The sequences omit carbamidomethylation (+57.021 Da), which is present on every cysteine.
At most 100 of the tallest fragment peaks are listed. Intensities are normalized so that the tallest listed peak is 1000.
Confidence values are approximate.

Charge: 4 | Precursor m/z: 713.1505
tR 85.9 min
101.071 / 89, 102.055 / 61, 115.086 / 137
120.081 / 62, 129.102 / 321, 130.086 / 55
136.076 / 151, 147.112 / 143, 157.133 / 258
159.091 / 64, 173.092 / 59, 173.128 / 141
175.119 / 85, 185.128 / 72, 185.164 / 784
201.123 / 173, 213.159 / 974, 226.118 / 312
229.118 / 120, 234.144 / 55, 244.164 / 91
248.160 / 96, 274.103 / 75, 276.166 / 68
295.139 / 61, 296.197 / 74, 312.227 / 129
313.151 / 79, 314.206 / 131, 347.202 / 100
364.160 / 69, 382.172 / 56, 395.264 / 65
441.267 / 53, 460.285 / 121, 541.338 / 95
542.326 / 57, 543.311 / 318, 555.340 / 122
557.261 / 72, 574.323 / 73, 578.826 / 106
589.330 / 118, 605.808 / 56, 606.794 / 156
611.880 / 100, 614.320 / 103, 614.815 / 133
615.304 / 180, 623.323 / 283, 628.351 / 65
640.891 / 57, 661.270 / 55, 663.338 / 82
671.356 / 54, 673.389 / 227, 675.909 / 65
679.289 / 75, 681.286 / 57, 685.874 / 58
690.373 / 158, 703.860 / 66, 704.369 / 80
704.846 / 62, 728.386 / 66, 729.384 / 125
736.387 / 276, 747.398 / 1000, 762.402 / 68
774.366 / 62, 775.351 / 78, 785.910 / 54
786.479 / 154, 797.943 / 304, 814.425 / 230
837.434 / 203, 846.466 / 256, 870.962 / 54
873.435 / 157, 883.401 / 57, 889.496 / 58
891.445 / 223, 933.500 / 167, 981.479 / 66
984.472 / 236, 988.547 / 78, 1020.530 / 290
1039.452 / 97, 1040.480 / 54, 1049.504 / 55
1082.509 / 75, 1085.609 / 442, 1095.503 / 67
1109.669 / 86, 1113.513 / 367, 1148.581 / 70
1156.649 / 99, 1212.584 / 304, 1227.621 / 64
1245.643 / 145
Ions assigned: y1 = 147.112, y2 = 234.144, y5 = 541.338, y8 = 988.547, y9 = 1085.609, y9++ = 543.311, y10 = 1156.649, y10++ = 578.826, y12++ = 685.874, y14++ = 785.910, y15++ = 814.425, y16++ = 870.962, y23+++ = 846.466, b2 = 185.128, b10 = 1109.669, b10++ = 555.340, b11++ = 611.880, b13++ = 675.909, b15++ = 797.943, y1-H2O = 129.102, y1-NH3 = 130.086, b3-NH3 = 296.197, a2 = 157.133, imm(Q) = 101.071, imm(E) = 102.055, imm(Y) = 136.076
First choice: ALKDTRPITLIGAEDVAPYQRPPLSK
Probability: 0.50
Alternatives: ALKDTRPITLLGAEDVAPYQRPPLSK 0.50
Measured neutral mass: 2848.573 Da
Another precursor seems to contribute: LVTVEEGYPQSSVGTEIATR [z=3] - y1 = 175.119, b2 = 213.159, y2 = 276.166, b3 = 314.206, y3 = 347.202, y4 = 460.285, y5 = 589.330, b6 = 671.356, y6 = 690.373, b7 = 728.386, y7 = 747.398, b8 = 891.445, y9 = 933.500, y10 = 1020.530, y12 = 1245.643

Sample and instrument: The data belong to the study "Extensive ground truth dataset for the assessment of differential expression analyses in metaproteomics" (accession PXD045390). The peptides come from proteins digested with trypsin. Setup: Orbitrap Exploris 480, HCD.